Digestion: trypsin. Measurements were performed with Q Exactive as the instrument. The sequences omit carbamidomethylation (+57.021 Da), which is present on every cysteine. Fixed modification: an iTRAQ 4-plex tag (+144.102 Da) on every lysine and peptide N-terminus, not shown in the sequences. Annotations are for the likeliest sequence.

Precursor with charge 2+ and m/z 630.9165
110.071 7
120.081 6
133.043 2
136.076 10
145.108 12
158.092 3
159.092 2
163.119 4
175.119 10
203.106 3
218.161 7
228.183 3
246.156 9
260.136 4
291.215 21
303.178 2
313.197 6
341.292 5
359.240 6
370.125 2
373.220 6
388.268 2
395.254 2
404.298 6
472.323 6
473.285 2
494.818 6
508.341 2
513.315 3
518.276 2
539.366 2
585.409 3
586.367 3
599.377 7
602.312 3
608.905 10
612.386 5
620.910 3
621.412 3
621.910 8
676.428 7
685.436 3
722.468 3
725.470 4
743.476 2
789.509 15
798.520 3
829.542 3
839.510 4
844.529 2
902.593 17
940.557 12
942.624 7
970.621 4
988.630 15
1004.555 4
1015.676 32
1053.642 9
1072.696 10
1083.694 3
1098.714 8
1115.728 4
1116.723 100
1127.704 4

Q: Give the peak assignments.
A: 291.215: y1 | 388.268: y2 | 789.509: y4 | 395.254: y4^2 | 902.593: y5 | 1015.676: y6 | 508.341: y6^2 | 246.156: b1 | 359.240: b2 | 472.323: b3 | 970.621: b6 | 218.161: a1 | 942.624: a6 | 621.910: precursor-18^2 | 612.386: LEKP internal | 145.108: tag ion

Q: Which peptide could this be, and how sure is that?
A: TLLEKPK, 85%

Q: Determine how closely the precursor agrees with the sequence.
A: The calculated m/z is 630.9162, so the error is +0.5 ppm.

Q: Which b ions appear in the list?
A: b1, b2, b3 and b6.